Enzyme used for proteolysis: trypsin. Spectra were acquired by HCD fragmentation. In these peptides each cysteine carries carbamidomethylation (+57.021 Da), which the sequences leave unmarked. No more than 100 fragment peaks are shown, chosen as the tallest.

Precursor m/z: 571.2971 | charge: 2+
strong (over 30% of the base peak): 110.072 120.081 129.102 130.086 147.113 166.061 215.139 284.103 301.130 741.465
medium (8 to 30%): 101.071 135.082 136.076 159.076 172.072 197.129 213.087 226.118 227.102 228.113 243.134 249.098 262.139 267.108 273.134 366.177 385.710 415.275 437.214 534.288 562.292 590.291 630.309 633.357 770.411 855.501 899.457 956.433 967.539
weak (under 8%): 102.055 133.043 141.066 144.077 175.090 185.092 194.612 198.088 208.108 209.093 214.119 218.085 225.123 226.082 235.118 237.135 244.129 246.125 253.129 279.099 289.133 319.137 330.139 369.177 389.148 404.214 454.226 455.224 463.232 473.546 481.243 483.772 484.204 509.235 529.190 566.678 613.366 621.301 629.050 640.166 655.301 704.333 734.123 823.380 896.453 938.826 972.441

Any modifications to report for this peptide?
No, there is none to report.

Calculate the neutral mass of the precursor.
A neutral mass of 1140.580 Da follows from (m/z − 1.00728) × 2.

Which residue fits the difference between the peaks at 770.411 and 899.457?
Measured gap 129.046 versus residue mass 129.043: a match to glutamate (E).

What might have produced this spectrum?
#1 ELEHVNSSVK (0.99)

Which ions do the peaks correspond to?
a1 = 102.055; H immonium = 110.072; y1-H2O = 129.102; y1-NH3 = 130.086; y1 = 147.113; a2 = 215.139; b2-H2O = 225.123; b2 = 243.134; internal-EHV = 366.177; y7++ = 385.710; a4 = 481.243; b4 = 509.235; y5 = 534.288; prec-H2O++ = 562.292; b5-H2O = 590.291; y6 = 633.357; b6-H2O = 704.333; y7 = 770.411; y8 = 899.457

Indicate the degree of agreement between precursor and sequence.
Calculation gives m/z 571.2960, hence an error of +1.9 ppm.

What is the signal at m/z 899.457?
The m/z 899.457 peak is y8, meaning the last 8 residues (EHVNSSVK), charge 1+.

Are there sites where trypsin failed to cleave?
None were missed.

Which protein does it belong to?
Golgin subfamily A member 4 (Golga4, Q91VW5), residues 1622 to 1631.